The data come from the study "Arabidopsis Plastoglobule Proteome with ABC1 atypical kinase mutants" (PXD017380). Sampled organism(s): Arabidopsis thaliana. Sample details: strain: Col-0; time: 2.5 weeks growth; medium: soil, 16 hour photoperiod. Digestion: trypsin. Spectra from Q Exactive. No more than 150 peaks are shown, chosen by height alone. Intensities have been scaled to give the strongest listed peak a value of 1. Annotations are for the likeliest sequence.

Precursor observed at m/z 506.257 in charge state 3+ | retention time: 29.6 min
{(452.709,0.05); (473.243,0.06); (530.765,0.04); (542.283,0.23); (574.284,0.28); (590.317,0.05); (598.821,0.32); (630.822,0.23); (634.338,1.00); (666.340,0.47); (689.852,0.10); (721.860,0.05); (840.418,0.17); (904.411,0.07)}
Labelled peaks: 904.411 = y7+, 452.709 = y7++, 530.765 = y8++, 574.284 = y9++, 630.822 = y10++, 666.340 = y11++, 840.418 = y7-CH4SO+, 542.283 = y9-CH4SO++, 598.821 = y10-CH4SO++, 634.338 = y11-CH4SO++, 721.860 = y12-NH3++
Putative peptide: GQAISRPPAWM[Oxidation]MR, uncertain / GQAISRPPAWMM[Oxidation]R, uncertain
Same sequence; the site is what is uncertain.